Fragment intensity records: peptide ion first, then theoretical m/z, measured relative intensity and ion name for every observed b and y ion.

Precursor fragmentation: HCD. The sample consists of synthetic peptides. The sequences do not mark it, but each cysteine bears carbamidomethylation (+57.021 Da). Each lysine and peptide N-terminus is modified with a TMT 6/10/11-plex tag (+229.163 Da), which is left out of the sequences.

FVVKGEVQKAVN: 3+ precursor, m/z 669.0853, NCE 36
133.061 9 y_1
232.129 4 y_2
377.239 85 b_1
466.820 50 b_4++
476.307 63 b_2
495.331 17 b_5++
559.852 100 b_6++
575.375 37 b_3
609.387 46 b_7++
660.424 28 y_4
673.416 46 b_8++
715.940 26 y_9++
765.474 28 y_10++
788.483 22 y_5
815.009 39 y_11++
852.045 4 b_9++
887.551 20 y_6
1016.594 4 y_7
1073.615 15 y_8
1118.697 4 b_6
1217.766 4 b_7
1345.824 2 b_8

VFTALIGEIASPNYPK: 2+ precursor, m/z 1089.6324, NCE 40
329.239 38 b_1
376.276 18 y_1
473.328 100 y_2
476.307 27 b_2
577.355 36 b_3
636.392 15 y_3
648.392 62 b_4
750.435 3 y_4
761.476 52 b_5
847.488 24 y_5
874.560 17 b_6
931.581 9 b_7
934.520 7 y_6
1005.557 3 y_7
1060.624 15 b_8
1118.641 2 y_8
1173.708 4 b_9
1244.745 2 b_10
1304.705 1 y_10
1417.789 1 y_11

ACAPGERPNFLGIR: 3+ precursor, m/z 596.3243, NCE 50
175.119 98 y_1
288.203 5 y_2
301.207 52 b_1
345.224 15 y_3
458.309 12 y_4
461.238 100 b_2
486.250 5 b_7++
532.275 64 b_3
591.798 10 b_9++
605.377 11 y_5
628.349 2 y_11++
629.328 6 b_4
665.332 2 b_10++
686.349 17 b_5
719.420 11 y_6
815.392 13 b_6
816.473 35 y_7

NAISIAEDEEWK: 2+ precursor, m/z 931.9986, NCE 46
344.213 100 b_1
376.276 24 y_1
415.250 81 b_2
528.334 35 b_3
562.355 13 y_2
615.366 34 b_4
691.398 3 y_3
728.450 5 b_5
799.488 4 b_6
820.440 3 y_4
928.530 1 b_7
935.467 1 y_5
1043.557 3 b_8

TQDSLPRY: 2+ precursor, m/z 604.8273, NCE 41
182.081 3 y_1
331.218 17 b_1
338.182 2 y_2
435.235 18 y_3
459.276 15 b_2
514.290 6 b_7++
548.319 6 y_4
574.303 100 b_3
635.351 67 y_5
661.335 81 b_4
750.378 5 y_6
774.419 27 b_5
878.437 8 y_7

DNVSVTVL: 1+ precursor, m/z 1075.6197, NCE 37
345.197 43 b_1
459.240 79 b_2
558.308 53 b_3
645.341 100 b_4
744.409 40 b_5
845.457 37 b_6
944.525 7 b_7

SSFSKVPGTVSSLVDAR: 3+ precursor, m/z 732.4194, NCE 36
175.119 16 y_1
246.156 100 y_2
317.202 5 b_1
361.183 2 y_3
404.234 4 b_2
498.300 32 b_5++
547.834 45 b_6++
551.303 5 b_3
573.336 1 y_5
624.871 5 b_8++
638.335 3 b_4
660.367 2 y_6
724.929 8 b_10++
747.400 7 y_7
768.445 8 b_11++
779.462 2 y_13++
811.961 12 b_12++
822.978 2 y_14++
846.468 4 y_8
868.503 7 b_13++
896.512 3 y_15++
918.038 3 b_14++
940.028 4 y_16++
947.516 3 y_9
975.551 34 b_15++
995.593 5 b_5
1004.537 5 y_10
1011.070 5 b_16++
1094.661 7 b_6
1101.590 40 y_11
1200.658 5 y_12